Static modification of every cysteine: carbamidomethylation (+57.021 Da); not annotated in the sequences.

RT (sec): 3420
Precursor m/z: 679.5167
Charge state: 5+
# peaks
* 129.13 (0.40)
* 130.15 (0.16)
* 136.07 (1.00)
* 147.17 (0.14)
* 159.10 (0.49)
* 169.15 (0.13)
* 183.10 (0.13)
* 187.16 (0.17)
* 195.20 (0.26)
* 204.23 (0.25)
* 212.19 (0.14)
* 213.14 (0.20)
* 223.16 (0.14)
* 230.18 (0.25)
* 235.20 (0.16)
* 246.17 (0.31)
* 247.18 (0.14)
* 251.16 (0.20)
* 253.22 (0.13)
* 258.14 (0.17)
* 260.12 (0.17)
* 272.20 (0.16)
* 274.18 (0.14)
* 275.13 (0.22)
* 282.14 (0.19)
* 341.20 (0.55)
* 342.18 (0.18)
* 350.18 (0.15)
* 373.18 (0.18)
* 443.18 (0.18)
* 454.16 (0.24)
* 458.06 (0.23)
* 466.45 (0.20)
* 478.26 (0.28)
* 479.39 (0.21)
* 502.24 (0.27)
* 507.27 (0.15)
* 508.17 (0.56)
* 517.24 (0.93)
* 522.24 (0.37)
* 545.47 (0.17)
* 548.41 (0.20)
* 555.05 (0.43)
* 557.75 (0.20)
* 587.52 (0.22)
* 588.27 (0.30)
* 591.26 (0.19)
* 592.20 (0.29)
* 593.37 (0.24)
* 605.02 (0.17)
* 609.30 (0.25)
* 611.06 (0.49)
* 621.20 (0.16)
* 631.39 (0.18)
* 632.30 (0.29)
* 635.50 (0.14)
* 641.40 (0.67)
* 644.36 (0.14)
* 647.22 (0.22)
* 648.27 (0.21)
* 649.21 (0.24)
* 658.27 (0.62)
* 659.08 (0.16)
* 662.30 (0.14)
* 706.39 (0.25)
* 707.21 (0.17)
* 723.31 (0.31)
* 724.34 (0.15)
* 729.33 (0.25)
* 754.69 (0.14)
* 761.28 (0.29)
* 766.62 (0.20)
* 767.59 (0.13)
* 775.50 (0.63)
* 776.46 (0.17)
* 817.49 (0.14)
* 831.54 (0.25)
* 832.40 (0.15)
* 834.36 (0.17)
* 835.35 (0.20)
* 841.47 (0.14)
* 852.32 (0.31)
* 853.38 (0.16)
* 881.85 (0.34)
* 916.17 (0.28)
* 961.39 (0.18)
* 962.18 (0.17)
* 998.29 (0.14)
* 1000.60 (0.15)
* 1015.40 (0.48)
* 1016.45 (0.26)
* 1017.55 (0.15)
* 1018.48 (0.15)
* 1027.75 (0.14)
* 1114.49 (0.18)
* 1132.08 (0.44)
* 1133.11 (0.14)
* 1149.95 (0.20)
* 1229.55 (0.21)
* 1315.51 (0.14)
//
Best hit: QEVDHHWQASGGPHIVCILDVYENMHHGK
Match confidence: 99%
Molecular formula: C148H217N45O44S2
Precursor error: -2.8 ppm
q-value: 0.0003
Source protein: MAP kinase-activated protein kinase 3 (MAPKAPK3, Q16644)
Protein positions: 83-111
Species: Homo sapiens
Precursor neutral mass: 3392.547 Da
Matched peaks: 129.13: y1-H2O; 136.07: imm. Y; 147.17: y1; 159.10: imm. W; 204.23: y2; 258.14: b2; 341.20: y3; 454.16: b4-H2O; 478.26: y4; 508.17: y8^2; 591.26: b5-H2O or y5-H2O; 592.20: b5-NH3 or y5-NH3; 609.30: y5; 723.31: y6; 724.34: y6 isotope; 831.54: b15-H2O^2; 834.36: y7-H2O; 835.35: y7-NH3; 852.32: y7; 853.38: y7 isotope; 1015.40: y8; 1016.45: y8 isotope; 1114.49: y9; 1132.08: y20^2; 1229.55: y10

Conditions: The origin of the sample is Homo sapiens. Sample details: run type: fraction series; strain: HCCLM3; material: cultured cells; health: hepatocellular carcinoma; medium: DMEM with 10% fetal bovine serum; extract: whole-cell lysate tryptic peptides, high-pH reversed-phase fractionated; fraction: 6. Protein digestion was performed with trypsin. Acquired on Q Exactive HF with HCD. MS2 resolution: low (0.5 m/z tolerance).